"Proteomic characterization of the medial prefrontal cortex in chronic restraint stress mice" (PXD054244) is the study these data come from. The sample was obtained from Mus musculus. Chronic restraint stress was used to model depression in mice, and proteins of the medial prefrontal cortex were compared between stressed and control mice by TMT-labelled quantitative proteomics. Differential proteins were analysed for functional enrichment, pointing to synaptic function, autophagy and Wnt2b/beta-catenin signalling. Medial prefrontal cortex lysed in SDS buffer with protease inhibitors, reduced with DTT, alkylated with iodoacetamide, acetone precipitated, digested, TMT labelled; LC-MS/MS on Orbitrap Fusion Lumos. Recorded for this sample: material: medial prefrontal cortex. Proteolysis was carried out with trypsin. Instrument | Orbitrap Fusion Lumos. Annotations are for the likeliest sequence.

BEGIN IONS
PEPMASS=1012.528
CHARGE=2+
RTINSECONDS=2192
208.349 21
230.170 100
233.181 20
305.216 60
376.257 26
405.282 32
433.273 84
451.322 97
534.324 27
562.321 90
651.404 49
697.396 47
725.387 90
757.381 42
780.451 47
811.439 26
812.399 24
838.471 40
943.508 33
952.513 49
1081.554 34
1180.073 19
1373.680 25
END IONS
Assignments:
451.322	y1 +K(tmtpro)
651.404	y3 +AE
780.451	y4 +E
943.508	y5 +Y
433.273	b1 +(tmtpro)-Q
562.321	b2 +E
725.387	b3 +Y
838.471	b4 +L
952.513	b5 +N
1081.554	b6 +E
1373.680	b8 +YE
405.282	a1
534.324	a2
697.396	a3
305.216	whole tag
Suggested sequence: (tmtpro)-QEYLNEYEAEK(tmtpro)
Confidence: 99%
Next best: none in contention
Monoisotopic mass: 2023.0395 Da | Source protein: SWI/SNF-related matrix-associated actin-dependent regulator of chromatin subfamily E member 1 (Smarce1, O54941) | Location: 113-123